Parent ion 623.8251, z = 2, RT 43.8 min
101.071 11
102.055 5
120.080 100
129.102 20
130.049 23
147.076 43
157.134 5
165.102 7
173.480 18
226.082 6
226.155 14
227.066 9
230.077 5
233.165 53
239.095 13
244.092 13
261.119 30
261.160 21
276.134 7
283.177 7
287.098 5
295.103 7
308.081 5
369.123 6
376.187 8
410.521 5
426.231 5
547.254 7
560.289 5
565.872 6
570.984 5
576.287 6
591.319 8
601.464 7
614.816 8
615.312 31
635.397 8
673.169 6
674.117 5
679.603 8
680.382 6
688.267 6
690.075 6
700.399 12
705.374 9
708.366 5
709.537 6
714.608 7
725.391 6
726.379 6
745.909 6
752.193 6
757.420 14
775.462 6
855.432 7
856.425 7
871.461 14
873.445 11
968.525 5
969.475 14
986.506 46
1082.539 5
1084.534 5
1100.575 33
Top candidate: FLDNGPKTINQ (prob. 0.99)
Modified residues: none
Formula: C55H87N15O18
Calculated monoisotopic mass: 1245.6354 Da
Explained intensity: 62%
Protein: Eukaryotic translation initiation factor 4 gamma 2 (EIF4G2, P78344)
Residues: 315-325
Organism: Homo sapiens
Residues whose order the peaks leave open: F1-L2, P6-T8
Fragment matches: immonium Q = 101.07, immonium F = 120.08, y1-NH3+ = 130.05, y1+ = 147.08, int. PK = 226.16, int. DN = 230.08, a2+ = 233.17, y2-NH3+ = 244.09, y2+ = 261.12, b2+ = 261.16, int. GPK = 283.18, int. DNG = 287.10, b3+ = 376.19, b5+ = 547.25, parent-H2O++ = 614.82, parent-NH3++ = 615.31, y6+ = 700.40, y7+ = 757.42, b8-H2O+ = 855.43, b8-NH3+ = 856.43, y8+ = 871.46, b8+ = 873.45, b9-H2O+ = 968.53, y9-NH3+ = 969.48, y10-NH3+ = 1082.54, b10+ = 1100.58

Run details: Sample species: Homo sapiens. Sample details: run type: fraction series; strain: SK-N-MC expressing HLA-A*02:01; material: cells; health: Ewing sarcoma; treatment: interferon gamma; dose: 100 IU/mL; time: 24 h; extract: HLA class I peptides (bb7.2 immunoprecipitation); fraction: 3. Measurement was carried out with no protease digestion. Instrument and fragmentation method: Orbitrap Fusion, HCD.